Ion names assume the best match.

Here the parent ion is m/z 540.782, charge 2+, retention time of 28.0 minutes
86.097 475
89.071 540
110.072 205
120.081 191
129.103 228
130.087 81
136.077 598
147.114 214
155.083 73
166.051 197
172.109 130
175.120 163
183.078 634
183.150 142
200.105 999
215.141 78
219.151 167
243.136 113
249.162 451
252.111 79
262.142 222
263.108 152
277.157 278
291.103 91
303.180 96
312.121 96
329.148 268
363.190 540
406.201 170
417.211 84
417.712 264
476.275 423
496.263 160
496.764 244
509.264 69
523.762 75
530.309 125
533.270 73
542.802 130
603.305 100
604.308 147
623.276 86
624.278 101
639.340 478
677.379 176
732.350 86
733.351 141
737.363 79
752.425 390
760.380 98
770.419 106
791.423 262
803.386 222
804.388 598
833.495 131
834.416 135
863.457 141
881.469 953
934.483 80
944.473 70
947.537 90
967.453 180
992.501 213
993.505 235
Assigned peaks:
imm(L/I)	86.097
y1-H2O	129.103
y1-NH3	130.087
imm(Y)	136.077
y1	147.114
a2	172.109
b2-NH3	183.078
b2	200.105
int. LT	215.141
int. EL	243.136
int. LY-CO	249.162
y2	262.142
int. LY	277.157
b3-NH3	312.121
b3	329.148
y3	363.190
int. ELY	406.201
y4	476.275
y8-H2O^2+	496.263
y5	639.340
y6	752.425
y7-H2O	863.457
y7	881.469
y8-NH3	992.501
y8-NH3 isotope	993.505
Leading candidate: AQELYLTDK
P(correct): 99%
Formula: C48H77N11O17; Calculated monoisotopic mass: 1079.5499 Da; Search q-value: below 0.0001; Neutral mass: 1079.549 Da; Stretches of unproven order: A1-Q2

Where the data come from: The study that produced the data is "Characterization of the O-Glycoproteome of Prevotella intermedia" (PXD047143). Biological source: Prevotella intermedia ATCC 25611 = DSM 20706. Experimental condition: strain: ATCC 25611. The protease used was trypsin. The instrument in this experiment was Orbitrap Fusion Lumos.